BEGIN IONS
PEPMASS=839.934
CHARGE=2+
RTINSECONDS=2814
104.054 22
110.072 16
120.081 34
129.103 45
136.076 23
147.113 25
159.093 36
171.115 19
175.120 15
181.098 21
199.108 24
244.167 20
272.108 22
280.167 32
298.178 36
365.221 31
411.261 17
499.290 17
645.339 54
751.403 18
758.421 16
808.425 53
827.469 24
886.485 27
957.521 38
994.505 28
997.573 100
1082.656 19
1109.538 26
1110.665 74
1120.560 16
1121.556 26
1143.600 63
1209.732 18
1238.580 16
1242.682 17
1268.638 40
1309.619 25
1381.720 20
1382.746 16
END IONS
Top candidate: GTMFVWAQIPEPFR (prob. 99%)
Monoisotopic mass: 1677.8337 Da | Matched intensity: 28% | Backbone bonds with an ion: 6 of 13 | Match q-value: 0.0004 | Source protein: Aminotransferase (DVU_0891, Q72DN8) | Residues whose order the peaks leave open: G1-V5, P10-F13
Fragment matches:
104.054	imm M
120.081	imm F
159.093	imm W
175.120	y(1)
272.108	b(3)-H2O
645.339	y(5)
758.421	y(6)
886.485	y(7)
957.521	y(8)
1143.600	y(9)
Looks chimeric with: VIRELSELGLVAEDWGGDTIFAK, charge 3, m/z 840.12; its peaks: y(1) 147.113, y(3) 365.221, y(7) 751.403, y(8) 808.425, b(7) 827.469, y(9) 994.505, b(9) 997.573, y(10) 1109.538, b(10) 1110.665, b(11) 1209.732, y(11) 1238.580, y(12) 1309.619

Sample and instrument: The study covers Nitratidesulfovibrio vulgaris str. Hildenborough and Methanococcus maripaludis S2. The sample: material: whole cells; medium: CCMA medium, anaerobic, 37 °C; time: stationary phase. Protein cleavage by trypsin. Measured on Orbitrap Exploris 480 (HCD).